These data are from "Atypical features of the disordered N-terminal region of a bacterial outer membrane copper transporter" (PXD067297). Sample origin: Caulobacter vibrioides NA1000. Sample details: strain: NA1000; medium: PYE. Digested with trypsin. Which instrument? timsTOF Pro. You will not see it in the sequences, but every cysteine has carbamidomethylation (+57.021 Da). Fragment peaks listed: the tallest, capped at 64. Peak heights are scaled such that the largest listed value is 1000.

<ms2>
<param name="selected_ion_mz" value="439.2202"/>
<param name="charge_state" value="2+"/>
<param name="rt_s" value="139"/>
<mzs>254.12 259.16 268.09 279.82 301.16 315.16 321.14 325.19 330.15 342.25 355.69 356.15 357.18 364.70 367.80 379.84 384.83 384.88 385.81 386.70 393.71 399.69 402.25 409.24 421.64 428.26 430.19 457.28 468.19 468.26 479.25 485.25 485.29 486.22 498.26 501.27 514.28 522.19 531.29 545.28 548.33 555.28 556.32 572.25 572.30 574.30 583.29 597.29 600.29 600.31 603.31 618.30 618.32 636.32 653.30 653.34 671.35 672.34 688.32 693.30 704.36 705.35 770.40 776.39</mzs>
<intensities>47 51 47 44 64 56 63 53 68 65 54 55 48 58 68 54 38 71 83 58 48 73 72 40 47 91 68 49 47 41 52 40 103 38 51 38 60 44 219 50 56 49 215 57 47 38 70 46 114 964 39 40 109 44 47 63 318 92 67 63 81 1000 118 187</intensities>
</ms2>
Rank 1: TASSEQVR, 99%
Calculated monoisotopic mass: 876.4301 Da | Explained intensity: 40% | Taxon: Caulobacter vibrioides | Measured neutral mass: 876.426 Da | Stretches of unproven order: Q6-R8
Identified fragments:
  402.25 y3
  531.29 y4
  600.31 y5-H2O
  618.32 y5
  705.35 y6
  776.39 y7